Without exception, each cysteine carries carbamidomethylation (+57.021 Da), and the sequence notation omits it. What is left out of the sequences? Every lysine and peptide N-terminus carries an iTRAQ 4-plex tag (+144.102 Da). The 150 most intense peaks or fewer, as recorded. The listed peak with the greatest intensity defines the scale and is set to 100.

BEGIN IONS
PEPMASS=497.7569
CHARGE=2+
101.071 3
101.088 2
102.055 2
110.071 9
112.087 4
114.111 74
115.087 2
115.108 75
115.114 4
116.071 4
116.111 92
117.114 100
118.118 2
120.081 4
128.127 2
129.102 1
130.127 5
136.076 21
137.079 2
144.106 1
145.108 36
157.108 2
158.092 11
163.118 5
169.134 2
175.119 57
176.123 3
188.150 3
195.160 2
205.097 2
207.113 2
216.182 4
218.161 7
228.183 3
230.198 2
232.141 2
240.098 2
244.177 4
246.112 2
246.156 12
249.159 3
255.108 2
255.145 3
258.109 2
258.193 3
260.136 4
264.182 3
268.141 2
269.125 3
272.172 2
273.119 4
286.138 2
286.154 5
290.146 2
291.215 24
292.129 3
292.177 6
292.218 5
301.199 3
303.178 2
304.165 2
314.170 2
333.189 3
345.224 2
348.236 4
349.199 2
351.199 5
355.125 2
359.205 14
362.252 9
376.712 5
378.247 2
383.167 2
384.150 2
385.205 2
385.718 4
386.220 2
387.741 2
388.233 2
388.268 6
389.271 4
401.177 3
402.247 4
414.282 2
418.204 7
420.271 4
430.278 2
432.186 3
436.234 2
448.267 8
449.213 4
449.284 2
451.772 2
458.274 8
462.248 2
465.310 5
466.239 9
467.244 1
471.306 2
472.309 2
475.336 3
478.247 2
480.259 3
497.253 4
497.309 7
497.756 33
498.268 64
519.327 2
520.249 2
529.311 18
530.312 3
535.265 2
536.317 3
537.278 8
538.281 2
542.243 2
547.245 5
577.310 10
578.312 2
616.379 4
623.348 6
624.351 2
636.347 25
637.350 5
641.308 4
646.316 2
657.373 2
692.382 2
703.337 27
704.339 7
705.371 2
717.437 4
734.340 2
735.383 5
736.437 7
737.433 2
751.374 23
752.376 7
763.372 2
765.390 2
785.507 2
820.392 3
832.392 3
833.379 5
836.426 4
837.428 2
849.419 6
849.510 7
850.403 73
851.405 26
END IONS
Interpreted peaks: 175.119 (y1 +R), 290.146 (y2 +D), 418.204 (y3 +Q), 547.245 (y4 +E), 646.316 (y5 +V), 703.337 (y6 +G), 292.177 (b1 +F), 349.199 (b2 +G), 448.267 (b3 +V), 577.310 (b4 +E), 705.371 (b5 +Q), 820.392 (b6 +D), 157.108 (y1-H2O), 158.092 (y1-NH3), 273.119 (y2-NH3), 401.177 (y3-NH3), 264.182 (a1), 420.271 (a3), 497.756 (precursor^2), 286.138 (GVE internal), 101.071 (imm(Q)), 102.055 (imm(E)), 112.087 (imm(R-NH3)), 120.081 (imm(F)), 145.108 (tag ion), 114.111 (tag reporter), 115.108 (tag reporter), 115.114 (tag reporter), 116.111 (tag reporter), 117.114 (tag reporter), 118.118 (tag reporter M+1), 176.123 (y1 M+1), 578.312 (b4 M+1), 704.339 (y6 M+1)
Sequences that fit:
  FGVEQDR, probability 99%
Mods: only the fixed ones
Calculated monoisotopic mass: 993.5001 Da
Precursor error: -0.9 ppm
Cleavages seen: 6 of 6
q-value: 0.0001
Source protein: Src substrate cortactin (Cttn, Q60598)
Protein's organism: Mus musculus

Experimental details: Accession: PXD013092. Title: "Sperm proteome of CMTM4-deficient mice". The sample was obtained from Mus musculus. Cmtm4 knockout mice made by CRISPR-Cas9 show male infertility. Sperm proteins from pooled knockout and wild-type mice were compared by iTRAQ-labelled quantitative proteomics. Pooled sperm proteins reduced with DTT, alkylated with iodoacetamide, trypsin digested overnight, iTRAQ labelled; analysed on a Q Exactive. Digest: trypsin. MS used: Q Exactive.